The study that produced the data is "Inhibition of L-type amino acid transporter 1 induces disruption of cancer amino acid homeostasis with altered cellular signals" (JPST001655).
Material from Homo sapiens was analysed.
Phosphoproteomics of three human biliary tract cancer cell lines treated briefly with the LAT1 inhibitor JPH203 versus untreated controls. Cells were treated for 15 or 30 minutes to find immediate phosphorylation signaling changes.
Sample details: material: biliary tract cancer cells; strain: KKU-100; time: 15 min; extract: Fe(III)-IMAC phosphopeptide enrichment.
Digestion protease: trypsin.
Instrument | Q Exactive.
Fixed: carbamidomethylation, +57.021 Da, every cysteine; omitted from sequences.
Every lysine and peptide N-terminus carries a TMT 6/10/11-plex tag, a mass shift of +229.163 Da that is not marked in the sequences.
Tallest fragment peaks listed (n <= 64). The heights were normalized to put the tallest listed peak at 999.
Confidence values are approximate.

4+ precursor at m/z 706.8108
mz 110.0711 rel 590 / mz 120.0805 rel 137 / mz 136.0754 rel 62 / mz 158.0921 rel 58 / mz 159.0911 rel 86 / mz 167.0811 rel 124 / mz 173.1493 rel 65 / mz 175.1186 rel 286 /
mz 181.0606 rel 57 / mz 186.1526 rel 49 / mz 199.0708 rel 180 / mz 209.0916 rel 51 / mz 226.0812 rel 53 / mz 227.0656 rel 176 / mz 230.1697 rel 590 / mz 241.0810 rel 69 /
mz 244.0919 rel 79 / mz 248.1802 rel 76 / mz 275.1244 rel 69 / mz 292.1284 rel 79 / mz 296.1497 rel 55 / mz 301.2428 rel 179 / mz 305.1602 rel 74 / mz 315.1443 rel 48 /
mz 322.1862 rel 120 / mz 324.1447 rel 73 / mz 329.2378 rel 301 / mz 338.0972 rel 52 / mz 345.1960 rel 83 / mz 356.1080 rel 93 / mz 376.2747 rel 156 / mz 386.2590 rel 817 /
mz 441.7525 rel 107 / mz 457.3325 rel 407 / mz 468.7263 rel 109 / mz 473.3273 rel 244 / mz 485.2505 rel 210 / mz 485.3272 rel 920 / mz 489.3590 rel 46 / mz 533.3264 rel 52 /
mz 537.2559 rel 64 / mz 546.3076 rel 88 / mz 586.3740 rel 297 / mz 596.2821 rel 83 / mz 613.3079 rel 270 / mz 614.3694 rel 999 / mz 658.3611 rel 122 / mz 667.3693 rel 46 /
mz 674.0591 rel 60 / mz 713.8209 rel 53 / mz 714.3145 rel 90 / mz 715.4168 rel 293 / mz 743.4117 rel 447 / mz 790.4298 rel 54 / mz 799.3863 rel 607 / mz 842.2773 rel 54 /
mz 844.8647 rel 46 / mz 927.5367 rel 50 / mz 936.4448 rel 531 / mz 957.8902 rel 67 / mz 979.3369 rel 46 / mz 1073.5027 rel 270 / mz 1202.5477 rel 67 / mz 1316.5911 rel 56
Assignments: 175.1186 y1, 322.1862 y2, 485.2505 y3, 613.3079 y4, 799.3863 y5, 936.4448 y6, 468.7263 y6(2+), 1073.5027 y7, 537.2559 y7(2+), 1202.5477 y8, 1316.5911 y9, 844.8647 y12(2+), 329.2378 b1, 386.2590 b2, 485.3272 b3, 614.3694 b4, 743.4117 b5, 158.0921 y1-17, 305.1602 y2-17, 596.2821 y4-17, 713.8209 y10-18(2+), 714.3145 y10-17(2+), 301.2428 a1, 457.3325 a3, 586.3740 a4, 715.4168 a5, 244.0919 DQ internal, 275.1244 HH internal, 292.1284 QY internal, 296.1497 HW-28 internal, 315.1443 WQ internal, 324.1447 HW internal, 110.0711 immonium H, 120.0805 immonium F, 136.0754 immonium Y, 159.0911 immonium W, 230.1697 tag ion
Rank 1: VGVEEPS(ph)EEDQNEHHWQYFR (very strong)
Modifications: phosphorylation on S7
Molecular formula: C118[13C]4H172N32[15N]O43P
Intensity explained: 80%
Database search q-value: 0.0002
Organism: Homo sapiens
Measured neutral mass: 2823.214 Da
Stretches of unproven order: P6-E8, E9-Q11